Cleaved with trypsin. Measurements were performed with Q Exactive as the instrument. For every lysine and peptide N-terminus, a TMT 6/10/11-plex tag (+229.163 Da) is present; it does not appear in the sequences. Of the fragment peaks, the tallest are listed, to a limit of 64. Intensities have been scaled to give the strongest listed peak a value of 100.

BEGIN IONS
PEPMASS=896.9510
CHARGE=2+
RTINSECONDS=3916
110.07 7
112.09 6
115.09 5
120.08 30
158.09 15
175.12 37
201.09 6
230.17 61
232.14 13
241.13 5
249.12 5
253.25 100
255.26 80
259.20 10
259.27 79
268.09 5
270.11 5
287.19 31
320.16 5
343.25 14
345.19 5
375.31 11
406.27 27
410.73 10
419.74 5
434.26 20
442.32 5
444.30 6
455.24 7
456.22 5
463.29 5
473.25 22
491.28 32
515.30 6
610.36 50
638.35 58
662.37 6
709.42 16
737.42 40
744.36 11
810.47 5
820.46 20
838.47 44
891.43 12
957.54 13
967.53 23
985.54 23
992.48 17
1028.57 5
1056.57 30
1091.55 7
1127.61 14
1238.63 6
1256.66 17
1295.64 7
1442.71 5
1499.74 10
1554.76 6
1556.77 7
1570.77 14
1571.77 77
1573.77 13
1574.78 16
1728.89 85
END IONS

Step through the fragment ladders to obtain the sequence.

The neutral mass is 1791.887 Da for the 2+ precursor at m/z 896.9510.

b ladder (N-terminus first), start = proton (1.007):
b1 287.19: +286.18 = G with the terminal +229.16
b2 434.26: +147.07 = F
b3 491.28: +57.02 = G
b4 638.35: +147.07 = F
b5 737.42: +99.07 = V
b6 838.47: +101.05 = T
b7 985.54: +147.07 = F
b8 1056.57: +71.03 = A
b9 1127.61: +71.04 = A
b10 1256.66: +129.05 = E
MH+ minus water minus the last b ion: 518.22 = an open gap

These singly charged ions give only part of the sequence: GFGFVTFAAE[518.22].

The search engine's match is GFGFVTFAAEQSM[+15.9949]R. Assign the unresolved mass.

QSM[+15.9949]R accounts for the 518.22 gap (calc. 518.227).
Total: 1791.882 Da calculated, 1791.887 Da from the precursor.

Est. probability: 99%
Assignments: [(175.12, "y1 +R"), (287.19, "b1 +G"), (434.26, "b2 +F"), (491.28, "b3 +G"), (638.35, "b4 +F"), (737.42, "b5 +V"), (838.47, "b6 +T"), (985.54, "b7 +F"), (1056.57, "b8 +A"), (1127.61, "b9 +A"), (1256.66, "b10 +E"), (158.09, "y1-NH3"), (345.19, "y3-CH4SO"), (473.25, "y4-CH4SO"), (744.36, "y7-CH4SO"), (891.43, "y8-CH4SO"), (992.48, "y9-CH4SO"), (1091.55, "y10-CH4SO"), (1238.63, "y11-CH4SO"), (1295.64, "y12-CH4SO"), (1442.71, "y13-CH4SO"), (820.46, "b6-H2O"), (967.53, "b7-H2O"), (259.20, "a1"), (406.27, "a2"), (463.29, "a3"), (610.36, "a4"), (709.42, "a5"), (810.47, "a6"), (957.54, "a7"), (1028.57, "a8"), (320.16, "internal TFA"), (112.09, "Imm-R-NH3"), (120.08, "Imm-F"), (230.17, "intact tag")]